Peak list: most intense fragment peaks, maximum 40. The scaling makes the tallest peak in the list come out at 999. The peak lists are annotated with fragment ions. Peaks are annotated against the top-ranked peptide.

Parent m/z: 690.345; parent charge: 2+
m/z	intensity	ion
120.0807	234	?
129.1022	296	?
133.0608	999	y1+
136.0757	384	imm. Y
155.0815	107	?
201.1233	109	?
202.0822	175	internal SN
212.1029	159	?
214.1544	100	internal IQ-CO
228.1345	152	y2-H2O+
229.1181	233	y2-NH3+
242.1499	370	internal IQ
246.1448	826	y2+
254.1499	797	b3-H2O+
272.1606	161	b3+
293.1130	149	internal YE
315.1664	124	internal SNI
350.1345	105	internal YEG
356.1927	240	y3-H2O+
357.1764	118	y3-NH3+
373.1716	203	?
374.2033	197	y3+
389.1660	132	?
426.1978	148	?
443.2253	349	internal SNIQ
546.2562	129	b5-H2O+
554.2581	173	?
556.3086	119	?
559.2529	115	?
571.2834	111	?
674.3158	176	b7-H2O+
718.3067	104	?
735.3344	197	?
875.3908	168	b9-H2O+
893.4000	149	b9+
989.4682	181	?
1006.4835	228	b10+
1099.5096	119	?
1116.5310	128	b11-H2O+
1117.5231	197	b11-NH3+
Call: GTIYEGASNIQLN
Est. probability: 90%
Mods: none
Molecular formula: C59H94N16O22
Matched intensity: 73%
Backbone bonds with an ion: 5 of 12
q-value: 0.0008
Taxon: Homo sapiens
Stretches of unproven order: G1-I3, Y4-N9

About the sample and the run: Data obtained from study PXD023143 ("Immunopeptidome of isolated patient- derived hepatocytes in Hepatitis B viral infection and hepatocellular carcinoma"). This sample is of Homo sapiens origin. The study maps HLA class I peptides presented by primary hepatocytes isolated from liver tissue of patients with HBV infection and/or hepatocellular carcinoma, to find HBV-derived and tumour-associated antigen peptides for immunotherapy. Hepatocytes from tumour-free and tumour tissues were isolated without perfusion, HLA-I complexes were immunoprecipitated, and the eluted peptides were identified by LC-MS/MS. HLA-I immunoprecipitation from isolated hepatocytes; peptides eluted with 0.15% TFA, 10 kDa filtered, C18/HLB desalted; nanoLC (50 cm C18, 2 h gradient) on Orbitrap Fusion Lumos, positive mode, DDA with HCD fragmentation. Recorded for this sample: extract: HLA-I bound peptides (immunoprecipitation). Note that the peptides were measured with no protease digestion. Spectra from Orbitrap Fusion Lumos, fragmentation method HCD.